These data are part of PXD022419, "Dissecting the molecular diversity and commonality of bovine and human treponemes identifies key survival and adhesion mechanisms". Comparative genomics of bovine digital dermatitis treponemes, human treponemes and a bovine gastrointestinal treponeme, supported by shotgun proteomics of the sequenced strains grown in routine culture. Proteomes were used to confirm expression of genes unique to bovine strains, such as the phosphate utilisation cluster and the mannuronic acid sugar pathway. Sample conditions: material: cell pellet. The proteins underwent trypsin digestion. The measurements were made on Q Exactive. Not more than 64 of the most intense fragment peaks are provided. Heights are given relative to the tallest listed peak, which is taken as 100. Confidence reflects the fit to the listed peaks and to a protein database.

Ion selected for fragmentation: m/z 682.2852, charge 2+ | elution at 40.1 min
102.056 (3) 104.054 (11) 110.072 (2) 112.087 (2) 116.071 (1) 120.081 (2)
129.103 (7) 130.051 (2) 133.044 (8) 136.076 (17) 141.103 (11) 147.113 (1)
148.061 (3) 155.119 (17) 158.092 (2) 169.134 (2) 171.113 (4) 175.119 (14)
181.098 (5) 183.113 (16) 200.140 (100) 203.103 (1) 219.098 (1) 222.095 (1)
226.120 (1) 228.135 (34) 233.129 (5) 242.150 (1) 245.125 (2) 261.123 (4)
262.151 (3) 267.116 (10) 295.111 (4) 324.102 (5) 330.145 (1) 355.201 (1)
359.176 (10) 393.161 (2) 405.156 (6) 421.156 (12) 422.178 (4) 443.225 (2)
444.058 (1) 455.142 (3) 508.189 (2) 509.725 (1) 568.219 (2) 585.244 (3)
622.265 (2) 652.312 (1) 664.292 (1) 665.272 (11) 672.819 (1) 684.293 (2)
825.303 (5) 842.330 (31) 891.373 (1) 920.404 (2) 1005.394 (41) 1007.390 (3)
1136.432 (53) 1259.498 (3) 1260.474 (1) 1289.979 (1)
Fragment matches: {"y1": 175.119, "y2": 262.151, "y3": 422.178, "y4": 585.244, "y6": 842.330, "y7": 1005.394, "y8": 1136.432, "b2": 228.135, "b3": 359.176, "y1-NH3": 158.092, "y2-NH3": 245.125, "y3-NH3": 405.156, "y4-NH3": 568.219, "y5-H2O": 664.292, "y5-NH3": 665.272, "y6-NH3": 825.303, "a2": 200.140, "internal PY-CO": 233.129, "internal PY": 261.123, "internal MY-CO": 267.116, "internal MY": 295.111, "internal YC[Carbamidomethyl]": 324.102, "internal YC[Carbamidomethyl]P": 421.156, "internal MYC[Carbamidomethyl]": 455.142, "internal PYC[Carbamidomethyl]S": 508.189, "imm(M)": 104.054, "imm(R-NH3)": 112.087, "imm(C(cam))": 133.044, "imm(Y)": 136.076}
Peptide matches: {"NIMYC[Carbamidomethyl]PYC[Carbamidomethyl]SR": "almost certain"}
Modifications: carbamidomethylation on C5 and carbamidomethylation on C8
Elemental formula: C57H86N16O17S3
Calculated monoisotopic mass: 1362.5519 Da
Intensity explained: 79%
Bonds covered: 7 of 9
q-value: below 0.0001
Protein match: C4-type zinc ribbon domain-containing protein (HMPREF9195_02183, A0AA87NQI1)
Protein positions: 221-230
Measured neutral mass: 1362.556 Da
Residues whose order the peaks leave open: N1-I2, C5-P6